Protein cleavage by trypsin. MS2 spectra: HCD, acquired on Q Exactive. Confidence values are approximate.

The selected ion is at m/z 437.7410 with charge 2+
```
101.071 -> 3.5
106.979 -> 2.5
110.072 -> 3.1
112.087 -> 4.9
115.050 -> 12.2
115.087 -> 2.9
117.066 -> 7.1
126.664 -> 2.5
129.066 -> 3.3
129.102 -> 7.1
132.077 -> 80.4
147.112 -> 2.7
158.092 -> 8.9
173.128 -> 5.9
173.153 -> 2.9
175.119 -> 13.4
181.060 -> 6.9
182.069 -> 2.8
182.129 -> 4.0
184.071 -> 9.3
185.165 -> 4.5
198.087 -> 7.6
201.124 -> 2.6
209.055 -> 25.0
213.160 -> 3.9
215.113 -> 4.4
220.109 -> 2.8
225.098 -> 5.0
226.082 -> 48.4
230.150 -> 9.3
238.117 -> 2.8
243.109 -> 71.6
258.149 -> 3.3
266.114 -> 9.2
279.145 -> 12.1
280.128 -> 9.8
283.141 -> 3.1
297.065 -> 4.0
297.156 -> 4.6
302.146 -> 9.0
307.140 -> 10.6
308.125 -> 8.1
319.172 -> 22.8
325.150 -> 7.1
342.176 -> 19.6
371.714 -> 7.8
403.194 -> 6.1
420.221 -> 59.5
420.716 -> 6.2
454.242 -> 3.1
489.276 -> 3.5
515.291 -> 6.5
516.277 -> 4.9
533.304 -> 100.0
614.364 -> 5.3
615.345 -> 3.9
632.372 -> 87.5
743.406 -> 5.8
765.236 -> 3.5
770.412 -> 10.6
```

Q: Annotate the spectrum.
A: y1 175.119; y3 319.172; y4 420.221; y5 533.304; y6 632.372; b2 243.109; b3 342.176; y1-NH3 158.092; y3-NH3 302.146; y4-NH3 403.194; y5-H2O 515.291; y5-NH3 516.277; y5-H2O 2+ 258.149; y6-H2O 614.364; y6-NH3 615.345; y7-NH3 743.406; y7-H2O 2+ 371.714; b2-H2O 225.098; b2-NH3 226.082; b3-NH3 325.150; a2 215.113; internal-VL-CO 185.165; internal-VL 213.160; imm. Q 101.071; imm. R-NH3 112.087

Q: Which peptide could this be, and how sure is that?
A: NQVLTGSR, secure

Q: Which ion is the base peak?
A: The peak at m/z 533.304 is the ion y5, which here means the last 5 residues (LTGSR), charge 1+.

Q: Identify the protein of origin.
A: C3/C5 convertase (LOC106602980, A0A1S3RH23), residues 539 to 546.